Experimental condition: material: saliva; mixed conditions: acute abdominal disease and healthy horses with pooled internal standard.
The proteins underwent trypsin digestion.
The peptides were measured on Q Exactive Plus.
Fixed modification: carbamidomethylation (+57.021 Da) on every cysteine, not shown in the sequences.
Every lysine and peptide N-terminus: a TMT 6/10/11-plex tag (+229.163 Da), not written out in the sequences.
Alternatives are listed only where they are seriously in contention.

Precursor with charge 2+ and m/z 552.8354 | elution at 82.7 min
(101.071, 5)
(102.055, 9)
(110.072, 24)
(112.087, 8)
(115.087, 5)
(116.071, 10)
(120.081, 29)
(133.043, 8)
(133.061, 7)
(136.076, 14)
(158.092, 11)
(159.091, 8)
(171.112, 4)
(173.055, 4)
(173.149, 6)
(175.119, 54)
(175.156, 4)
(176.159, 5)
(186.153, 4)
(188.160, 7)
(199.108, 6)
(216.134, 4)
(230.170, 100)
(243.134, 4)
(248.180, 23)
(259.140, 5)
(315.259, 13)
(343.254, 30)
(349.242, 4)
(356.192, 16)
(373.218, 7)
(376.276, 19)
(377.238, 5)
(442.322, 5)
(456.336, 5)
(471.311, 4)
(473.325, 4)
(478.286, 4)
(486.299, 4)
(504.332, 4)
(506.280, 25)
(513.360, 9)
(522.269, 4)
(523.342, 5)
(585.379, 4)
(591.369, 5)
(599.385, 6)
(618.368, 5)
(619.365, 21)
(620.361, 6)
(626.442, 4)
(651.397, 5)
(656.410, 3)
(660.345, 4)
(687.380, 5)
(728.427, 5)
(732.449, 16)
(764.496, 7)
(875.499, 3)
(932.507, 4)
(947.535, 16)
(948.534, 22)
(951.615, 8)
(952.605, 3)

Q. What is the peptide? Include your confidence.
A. FEILPTR
Confidence in the match: very strong

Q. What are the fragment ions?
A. 102.055 = E immonium; 112.087 = R-17 immonium; 120.081 = F immonium; 158.092 = y1-17; 175.119 = y1; 230.170 = cleaved tag; 259.140 = y2-17; 349.242 = a1; 356.192 = y3-17; 373.218 = y3; 377.238 = b1; 478.286 = a2; 486.299 = y4; 506.280 = b2; 591.369 = a3; 599.385 = y5; 619.365 = b3; 728.427 = y6; 732.449 = b4

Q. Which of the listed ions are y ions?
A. y1, y3, y4, y5 and y6.

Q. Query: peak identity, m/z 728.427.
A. mz=728.427; ion=y6; description=the last 6 residues (EILPTR), charge 1+

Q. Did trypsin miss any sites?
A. No.